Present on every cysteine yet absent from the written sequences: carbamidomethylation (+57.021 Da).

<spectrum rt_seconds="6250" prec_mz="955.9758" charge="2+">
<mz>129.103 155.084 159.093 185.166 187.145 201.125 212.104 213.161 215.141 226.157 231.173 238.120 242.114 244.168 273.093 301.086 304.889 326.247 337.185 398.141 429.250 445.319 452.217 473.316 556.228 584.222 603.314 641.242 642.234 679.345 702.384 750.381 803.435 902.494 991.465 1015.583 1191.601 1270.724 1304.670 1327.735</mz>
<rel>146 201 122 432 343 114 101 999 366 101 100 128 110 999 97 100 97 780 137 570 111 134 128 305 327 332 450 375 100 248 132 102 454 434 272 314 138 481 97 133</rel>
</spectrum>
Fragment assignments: 244.168 y2 +PK, 429.250 y4 +GQ, 603.314 y6 +SS, 702.384 y7 +V, 803.435 y8 +T, 902.494 y9 +V, 1015.583 y10 +L, 1270.724 y13 +PGT, 1327.735 y14 +G, 398.141 b3 +M(+15.99)D(+21.98)L, 584.222 b4 +W, 641.242 b5 +G, 129.103 y1-H2O, 226.157 y2-H2O, 556.228 a4, 155.084 internal-GP, 185.166 internal-LV-CO, 187.145 internal-TL-CO, 201.125 internal-VT, 212.104 internal-GPG, 213.161 internal-LV, 215.141 internal-TL, 159.093 imm. W
Peptide: M(+15.99)DLWGPGTLVTVSSGQPK plus a sodium ion in place of a proton (+21.982 Da), site not determined
Probability correct: 0.90
Alternatives: none
Neutral mass: 1909.937 Da

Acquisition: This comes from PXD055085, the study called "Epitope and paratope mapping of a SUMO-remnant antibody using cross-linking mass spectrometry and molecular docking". The sample was prepared from Oryctolagus sp. 'Rabbit_OD'. The study characterises a rabbit SUMO-remnant antibody that enriches peptides carrying the NQTGG remnant. It uses de novo sequencing of the antibody after digestion with different proteases, and cross-linking of the antibody with NQTGG-containing peptides, to map the paratope and key residues in the complementarity-determining regions. Experimental condition: material: purified SUMO-remnant antibody; treatment: cross-linked with NQTGG peptide (DSS). Digestion: trypsin.